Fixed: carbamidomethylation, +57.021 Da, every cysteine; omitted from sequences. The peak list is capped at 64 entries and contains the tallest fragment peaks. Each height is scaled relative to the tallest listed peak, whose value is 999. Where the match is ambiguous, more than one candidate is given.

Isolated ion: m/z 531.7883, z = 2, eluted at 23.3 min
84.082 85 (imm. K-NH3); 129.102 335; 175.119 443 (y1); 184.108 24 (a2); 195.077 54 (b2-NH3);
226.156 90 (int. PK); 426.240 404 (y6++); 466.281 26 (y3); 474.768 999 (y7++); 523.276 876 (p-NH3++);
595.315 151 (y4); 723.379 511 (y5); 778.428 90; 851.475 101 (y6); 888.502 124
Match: NPKQEYKR
Assignment confidence: confident, 99%
Calculated mass: 1061.5618 Da; Precursor error: +0.2 ppm; Share of listed intensity explained: 87%; Bonds covered: 6 of 7; Measured neutral mass: 1061.562 Da; Order not fixed by the main ion series: Y6-K7

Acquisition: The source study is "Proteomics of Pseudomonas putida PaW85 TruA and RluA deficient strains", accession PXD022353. This sample is of Pseudomonas putida KT2440 origin. Recorded for this sample: strain: PaW85 (KT2440 isogenic); material: whole cells; genotype: truA deletion; medium: M9 glucose + casamino acids; time: mid-log phase. For digestion, trypsin was used. Spectrometer: LTQ Orbitrap XL.